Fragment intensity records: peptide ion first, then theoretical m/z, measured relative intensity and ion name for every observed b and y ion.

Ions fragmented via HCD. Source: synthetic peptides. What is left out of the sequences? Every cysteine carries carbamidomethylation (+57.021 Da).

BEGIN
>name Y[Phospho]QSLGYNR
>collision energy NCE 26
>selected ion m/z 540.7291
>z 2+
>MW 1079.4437
# ProductMz;norm. int.;Annotation
175.119;3;y1
289.162;8;y2
372.096;41;b2
419.214;2;y7(2+)
452.225;8;y3
459.128;8;b3
509.247;55;y4
622.331;25;y5
709.363;100;y6
837.421;1;y7
END

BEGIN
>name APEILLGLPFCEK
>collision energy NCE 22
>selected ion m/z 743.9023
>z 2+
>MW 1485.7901
# ProductMz;norm. int.;Annotation
147.113;3;y1
169.097;5;b2
276.155;2;y2
298.140;16;b3
411.224;25;b4
436.186;4;y3
524.308;38;b5
583.254;2;y4
637.392;47;b6
659.857;1;y11(2+)
680.307;63;y5
694.413;13;b7
708.384;14;y12(2+)
793.391;17;y6
807.497;33;b8
850.413;100;y7
963.497;51;y8
1051.619;2;b10
1076.581;31;y9
1189.665;10;y10
1211.649;1;b11
1318.708;6;y11
1340.692;2;b12
END

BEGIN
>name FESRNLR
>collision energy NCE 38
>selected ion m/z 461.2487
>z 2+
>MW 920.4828
# ProductMz;norm. int.;Annotation
175.119;68;y1
277.118;20;b2
279.677;4;y4(2+)
288.203;13;y2
323.193;100;y5(2+)
364.150;2;b3
387.714;7;y6(2+)
402.246;28;y3
520.251;14;b4
634.294;21;b5
747.378;6;b6
774.422;1;y6
END

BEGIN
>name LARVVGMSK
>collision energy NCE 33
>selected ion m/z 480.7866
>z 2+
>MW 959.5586
# ProductMz;norm. int.;Annotation
147.113;100;y1
185.128;9;b2
234.145;56;y2
270.187;3;b5(2+)
341.230;13;b3
365.185;3;y3
422.207;13;y4
424.245;3;y8(2+)
440.298;4;b4
521.275;4;y5
539.366;10;b5
596.388;42;b6
620.344;6;y6
727.428;54;b7
776.445;4;y7
814.460;27;b8
847.482;8;y8
END

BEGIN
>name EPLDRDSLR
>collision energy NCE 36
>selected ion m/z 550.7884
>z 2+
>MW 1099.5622
# ProductMz;norm. int.;Annotation
175.119;58;y1
227.103;8;b2
288.203;6;y2
323.685;64;y5(2+)
375.235;5;y3
381.199;7;y6(2+)
437.741;8;y7(2+)
486.267;100;y8(2+)
646.363;9;y5
726.342;6;b6
761.390;5;y6
874.474;2;y7
926.458;14;b8
END

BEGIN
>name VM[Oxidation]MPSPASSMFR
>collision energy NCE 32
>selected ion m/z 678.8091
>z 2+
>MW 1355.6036
# ProductMz;norm. int.;Annotation
175.119;6;y1
247.111;58;b2
322.187;1;y2
378.152;8;b3
398.195;8;y7(2+)
441.711;1;y8(2+)
490.237;5;y9(2+)
540.260;2;y4
555.757;5;y10(2+)
627.292;3;y5
698.329;2;y6
795.382;20;y7
882.414;10;y8
979.467;100;y9
1110.507;43;y10
END

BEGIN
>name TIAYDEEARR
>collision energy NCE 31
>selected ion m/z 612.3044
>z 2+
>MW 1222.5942
# ProductMz;norm. int.;Annotation
175.119;87;y1
215.139;100;b2
286.176;32;b3
330.675;82;y5(2+)
388.188;14;y6(2+)
402.257;20;y3
469.720;21;y7(2+)
505.239;92;y8(2+)
531.300;20;y4
660.342;37;y5
775.369;31;y6
938.433;38;y7
1009.470;82;y8
1049.490;37;b9
END

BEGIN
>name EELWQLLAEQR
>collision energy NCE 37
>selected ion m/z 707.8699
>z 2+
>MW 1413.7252
# ProductMz;norm. int.;Annotation
175.119;29;y1
259.092;100;b2
303.178;63;y2
372.177;24;b3
432.220;21;y3
503.257;58;y4
558.256;7;b4
616.341;78;y5
686.314;3;b5
729.425;92;y6
857.484;93;y7
912.483;1;b7
1043.563;56;y8
1156.647;15;y9
END

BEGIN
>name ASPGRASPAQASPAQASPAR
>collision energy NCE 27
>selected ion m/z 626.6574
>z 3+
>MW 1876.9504
# ProductMz;norm. int.;Annotation
159.076;8;b2
315.172;3;y6(2+)
343.209;7;y3
399.217;62;y8(2+)
430.241;12;y4
442.733;18;y9(2+)
462.238;35;b10(2+)
469.252;4;b5
497.757;36;b11(2+)
501.278;18;y5
541.273;28;b12(2+)
589.799;3;b13(2+)
625.318;4;b14(2+)
627.321;96;b7
629.337;17;y6
700.374;11;y7
724.866;6;b16(2+)
795.411;11;b9
797.426;100;y8
852.427;3;b19(2+)
860.448;21;y18(2+)
884.458;18;y9
923.469;12;b10
955.496;10;y10
994.506;12;b11
1081.538;29;b12
1083.554;4;y11
END